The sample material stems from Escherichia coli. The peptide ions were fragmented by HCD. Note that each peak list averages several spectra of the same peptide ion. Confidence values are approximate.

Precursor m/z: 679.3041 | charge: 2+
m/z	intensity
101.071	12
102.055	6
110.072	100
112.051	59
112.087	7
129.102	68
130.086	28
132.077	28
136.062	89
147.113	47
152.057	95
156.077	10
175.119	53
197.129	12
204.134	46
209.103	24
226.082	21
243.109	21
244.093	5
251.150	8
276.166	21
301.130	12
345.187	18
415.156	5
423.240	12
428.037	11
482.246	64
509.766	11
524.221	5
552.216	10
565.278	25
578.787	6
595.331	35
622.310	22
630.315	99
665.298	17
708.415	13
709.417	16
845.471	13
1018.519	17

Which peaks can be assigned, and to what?
y1 +R (175.119), y2 +T (276.166), b2 +NQ (243.109), b4 +GD (415.156), b5 +H (552.216), b6 +L (665.298), y3-H2O (345.187), b2-NH3 (226.082), a5 (524.221), precursor-H3PO4++ (630.315), Q immonium (101.071), H immonium (110.072), R-NH3 immonium (112.087)

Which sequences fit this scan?
NQGDHLLH(+79.97)STR 0.99